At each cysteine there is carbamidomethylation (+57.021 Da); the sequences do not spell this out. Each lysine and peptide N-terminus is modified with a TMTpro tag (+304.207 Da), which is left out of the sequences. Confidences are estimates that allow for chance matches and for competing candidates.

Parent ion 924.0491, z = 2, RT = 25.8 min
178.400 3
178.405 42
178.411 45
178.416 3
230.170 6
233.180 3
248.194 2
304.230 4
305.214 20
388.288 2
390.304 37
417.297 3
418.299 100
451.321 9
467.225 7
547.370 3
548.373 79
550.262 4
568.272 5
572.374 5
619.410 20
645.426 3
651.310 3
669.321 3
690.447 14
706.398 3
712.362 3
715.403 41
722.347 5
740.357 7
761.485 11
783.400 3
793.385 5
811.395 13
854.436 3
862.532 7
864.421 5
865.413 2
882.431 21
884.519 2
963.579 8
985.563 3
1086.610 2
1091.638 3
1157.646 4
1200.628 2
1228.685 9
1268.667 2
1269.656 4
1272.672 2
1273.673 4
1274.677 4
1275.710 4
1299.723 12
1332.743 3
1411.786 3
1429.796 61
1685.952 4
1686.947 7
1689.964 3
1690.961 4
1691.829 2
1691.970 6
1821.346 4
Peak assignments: 451.321 (y(1)); 548.373 (y(2)); 619.410 (y(3)); 690.447 (y(4)); 761.485 (y(5)); 862.532 (y(6)); 963.579 (y(7)); 1091.638 (y(8)); 1332.743 (y(11)); 1429.796 (y(12)); 715.403 (y(12)^2+); 418.299 (b(1)); 572.374 (b(3)); 884.519 (b(6)); 985.563 (b(7)); 1086.610 (b(8)); 1157.646 (b(9)); 1228.685 (b(10)); 1299.723 (b(11)); 1411.786 (y(12)-18); 706.398 (y(12)-18^2+); 390.304 (a(1)); 467.225 (internal PGPSQ); 568.272 (internal PGPSQT); 305.214 (tag ion)
Sequence: IPGPSQTTAAAPK (prob. 0.99)
PTMs: only the fixed ones
Formula: C70[13C]14H141N17[15N]4O24
Monoisotopic mass: 1846.0809 Da
Cleavages seen: 11 of 12
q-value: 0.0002
Source protein: Disco-interacting protein 2 homolog A (DIP2A, Q14689)
Residues: 66-78
Protein's organism: Homo sapiens
Neutral mass: 1846.084 Da
Order not shown by the fragments: P4-S5

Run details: Sample species: Homo sapiens. Recorded for this sample: strain: HCT116; material: cell lysate; extract: soluble fraction after 48-58 °C heat gradient; multiplexed treatments: water control, O-acetyl-ADP-ribose, ADP-ribose, nicotinamide, NAD, AMP (1 mM each). Digestion of the proteins employed trypsin. How were the spectra acquired? On Orbitrap Fusion Lumos, using HCD.